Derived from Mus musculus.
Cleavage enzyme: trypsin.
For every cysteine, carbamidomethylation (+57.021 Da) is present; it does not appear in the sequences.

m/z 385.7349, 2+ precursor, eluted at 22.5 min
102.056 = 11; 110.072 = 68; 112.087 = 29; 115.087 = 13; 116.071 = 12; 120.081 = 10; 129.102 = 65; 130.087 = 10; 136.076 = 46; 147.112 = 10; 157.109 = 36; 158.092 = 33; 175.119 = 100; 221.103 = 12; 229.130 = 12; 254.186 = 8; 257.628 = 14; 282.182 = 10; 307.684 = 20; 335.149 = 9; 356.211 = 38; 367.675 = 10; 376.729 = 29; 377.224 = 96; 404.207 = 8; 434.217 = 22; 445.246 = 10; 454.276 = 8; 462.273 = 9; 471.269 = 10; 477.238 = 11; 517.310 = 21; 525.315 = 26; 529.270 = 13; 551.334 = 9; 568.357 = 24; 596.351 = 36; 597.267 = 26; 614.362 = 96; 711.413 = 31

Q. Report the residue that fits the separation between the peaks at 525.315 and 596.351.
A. Spacing 71.036 -> alanine (A), residue mass 71.037.

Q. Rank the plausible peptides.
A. RPSLAAR - 99%

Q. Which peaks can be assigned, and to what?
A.
mz,ion
175.119,y1
517.310,y5
614.362,y6
307.684,y6^2+
454.276,b4
525.315,b5
596.351,b6
157.109,y1-H2O
158.092,y1-NH3
229.130,y2-NH3
568.357,a6
376.729,precursor-H2O^2+
377.224,precursor-NH3^2+
112.087,imm. R-NH3

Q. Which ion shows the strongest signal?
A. That peak, m/z 175.119, is y1: the last residue (R), charge 1+.

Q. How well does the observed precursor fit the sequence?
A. Taking 385.7352 as the calculated m/z, the error equals -0.8 ppm.

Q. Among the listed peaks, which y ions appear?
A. y1, y5 and y6.